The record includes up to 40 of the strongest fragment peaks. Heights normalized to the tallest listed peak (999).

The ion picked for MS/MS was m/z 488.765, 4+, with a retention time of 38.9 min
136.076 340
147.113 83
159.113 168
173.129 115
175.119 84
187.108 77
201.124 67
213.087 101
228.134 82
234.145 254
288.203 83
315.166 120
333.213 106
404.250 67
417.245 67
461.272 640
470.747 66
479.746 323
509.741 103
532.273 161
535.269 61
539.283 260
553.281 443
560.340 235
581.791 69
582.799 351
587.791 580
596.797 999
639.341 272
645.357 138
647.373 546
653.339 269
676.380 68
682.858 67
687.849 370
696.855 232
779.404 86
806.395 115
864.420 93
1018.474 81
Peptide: RGERPAFSGFSLSVGAVSK (confidence 0.99)
Mods: none
Elemental formula: C86H138N26O26
Source protein: VOC family protein (H16_B1645, Q0K0P4)
Organism: Cupriavidus necator
Residues whose order the peaks leave open: R1-G9
Peak identities: 147.113 y_1 | 234.145 y_2 | 333.213 y_3 | 404.250 y_4 | 461.272 y_5 | 560.340 y_6 | 647.373 y_7 | 479.746 b_9^2 | 553.281 b_10^2 | 596.797 b_11^2 | 653.339 b_12^2 | 696.855 b_13^2 | 587.791 b_11-H2O^2 | 687.849 b_13-H2O^2 | 159.113 internal-SV-CO | 173.129 internal-SL-CO | 187.108 internal-SV | 201.124 internal-SL | 228.134 internal-VGA | 315.166 internal-SVGA

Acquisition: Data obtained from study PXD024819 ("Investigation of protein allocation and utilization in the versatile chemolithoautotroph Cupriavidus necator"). Species: Cupriavidus necator H16. Recorded for this sample: strain: H16 (DSM 428); genome: GCA_000009285.2; material: whole cells; setting: chemostat steady state; medium: minimal medium, ammonium limitation (fructose carbon source); dilution rate: 0.20 per hour. Proteins were digested with trypsin. Acquisition details: instrument Q Exactive HF, fragmentation HCD.